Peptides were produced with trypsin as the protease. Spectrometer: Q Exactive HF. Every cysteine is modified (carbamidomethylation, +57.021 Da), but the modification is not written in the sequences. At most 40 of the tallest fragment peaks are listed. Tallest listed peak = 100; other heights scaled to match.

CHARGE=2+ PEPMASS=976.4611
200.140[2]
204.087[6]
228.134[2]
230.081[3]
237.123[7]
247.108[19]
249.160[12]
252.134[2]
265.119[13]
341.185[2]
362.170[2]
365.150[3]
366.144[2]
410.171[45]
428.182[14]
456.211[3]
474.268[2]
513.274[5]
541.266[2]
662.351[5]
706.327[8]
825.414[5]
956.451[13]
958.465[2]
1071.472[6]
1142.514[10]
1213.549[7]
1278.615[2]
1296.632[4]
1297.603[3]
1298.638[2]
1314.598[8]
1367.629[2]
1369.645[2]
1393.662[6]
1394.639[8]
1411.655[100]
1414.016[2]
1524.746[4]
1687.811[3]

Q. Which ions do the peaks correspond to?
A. y4 (474.27); y6 +ST (662.35); y7 +Y (825.41); y8 +M (956.45); y9 +D (1071.47); y10 +A (1142.51); y11 +A (1213.55); y12 +T (1314.60); y13 +P (1411.66); y13(2+) (706.33); y14 +I (1524.75); y15 +Y (1687.81); b2 +YT (265.12); b3 +Y (428.18); b4 +I (541.27); y13-NH3 (1394.64); b2-H2O (247.11); b3-H2O (410.17); a2 (237.12); a4 (513.27); int. PTAA (341.19); int. PTAAD (456.21)

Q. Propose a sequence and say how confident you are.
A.
1) YTYIPTAADMYSTALRD, near certain, 99%

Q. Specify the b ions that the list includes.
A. b2, b3 and b4.